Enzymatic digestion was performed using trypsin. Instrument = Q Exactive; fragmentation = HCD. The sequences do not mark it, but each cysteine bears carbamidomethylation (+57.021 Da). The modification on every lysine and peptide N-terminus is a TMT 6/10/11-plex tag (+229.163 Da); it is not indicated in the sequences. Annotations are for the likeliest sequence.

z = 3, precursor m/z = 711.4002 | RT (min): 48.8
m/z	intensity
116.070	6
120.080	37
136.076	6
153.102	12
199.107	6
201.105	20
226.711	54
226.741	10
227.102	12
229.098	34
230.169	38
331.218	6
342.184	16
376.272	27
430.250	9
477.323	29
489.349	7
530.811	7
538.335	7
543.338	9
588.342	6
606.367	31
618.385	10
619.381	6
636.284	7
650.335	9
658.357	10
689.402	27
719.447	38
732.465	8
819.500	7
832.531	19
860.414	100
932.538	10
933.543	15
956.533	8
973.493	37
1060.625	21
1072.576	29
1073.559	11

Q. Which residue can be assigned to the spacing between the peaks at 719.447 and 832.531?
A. The gap amounts to 113.084; the matching residue is leucine or isoleucine (L/I) at residue mass 113.084.

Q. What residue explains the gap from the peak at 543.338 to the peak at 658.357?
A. Here the gap is 115.019, a match for aspartate (D) with its residue mass of 115.027.

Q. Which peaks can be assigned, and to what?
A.
201.105 int. PM-CO
229.098 int. PM
230.169 tag ion
331.218 a1
342.184 int. PMI
376.272 y1
430.250 b2
477.323 y2
530.811 y7^2
543.338 b3
588.342 y3-H2O
606.367 y3
658.357 b4
719.447 y4
832.531 y5
860.414 b6
973.493 b7
1060.625 y7
1072.576 b8

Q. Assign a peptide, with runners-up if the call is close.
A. EALDSDIVPMILETK, near certain

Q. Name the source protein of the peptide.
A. tRNA pseudouridine synthase (AXX17_At3g06820, A0A178VBU5), residues 254 to 268; it is shared, with other genes numbering 3.

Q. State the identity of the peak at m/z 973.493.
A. The annotation at m/z 973.493 is b7, which stands for the first 7 residues (EALDSDI), charge 1+.

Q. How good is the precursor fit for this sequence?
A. The error is -3.0 ppm relative to the theoretical m/z of 711.4023.